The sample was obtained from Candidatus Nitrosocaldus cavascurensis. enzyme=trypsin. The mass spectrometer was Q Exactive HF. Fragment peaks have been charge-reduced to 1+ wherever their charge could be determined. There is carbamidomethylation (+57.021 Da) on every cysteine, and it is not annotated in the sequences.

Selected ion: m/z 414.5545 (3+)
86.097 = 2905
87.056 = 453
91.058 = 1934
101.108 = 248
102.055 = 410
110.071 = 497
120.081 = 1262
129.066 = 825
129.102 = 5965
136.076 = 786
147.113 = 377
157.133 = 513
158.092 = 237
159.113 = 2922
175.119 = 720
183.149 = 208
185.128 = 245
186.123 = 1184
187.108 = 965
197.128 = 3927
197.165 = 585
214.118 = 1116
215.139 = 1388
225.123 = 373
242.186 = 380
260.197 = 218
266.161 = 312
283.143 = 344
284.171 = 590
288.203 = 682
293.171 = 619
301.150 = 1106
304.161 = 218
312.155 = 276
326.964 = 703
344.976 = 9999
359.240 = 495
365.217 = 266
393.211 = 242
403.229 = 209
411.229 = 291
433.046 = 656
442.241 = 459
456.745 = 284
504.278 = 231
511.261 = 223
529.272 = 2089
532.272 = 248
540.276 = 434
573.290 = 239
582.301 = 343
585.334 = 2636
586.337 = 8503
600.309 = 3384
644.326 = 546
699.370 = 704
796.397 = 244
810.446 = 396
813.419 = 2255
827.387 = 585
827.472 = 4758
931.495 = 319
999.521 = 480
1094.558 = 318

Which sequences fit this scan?
EISVNVASGTHK
Estimated confidence: 99%

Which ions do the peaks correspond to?
129.102,y1-H2O+
600.309,y6+
86.097,immonium L/I
813.419,y8+
529.272,y5+
215.139,a2+
301.150,internal SVN
284.171,y2+
110.071,immonium H
999.521,y10+
442.241,y4+
87.056,immonium N
102.055,a1+
147.113,y1+
225.123,b2-H2O+
283.143,internal SVN-H2O
582.301,y6-H2O+
266.161,y2-H2O+
456.745,y9++
312.155,b3-H2O+
101.108,immonium K
796.397,y8-NH3+
511.261,y5-H2O+

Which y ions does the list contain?
y1, y2, y4, y5, y6, y8, y9 and y10.

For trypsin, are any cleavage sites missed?
There are none.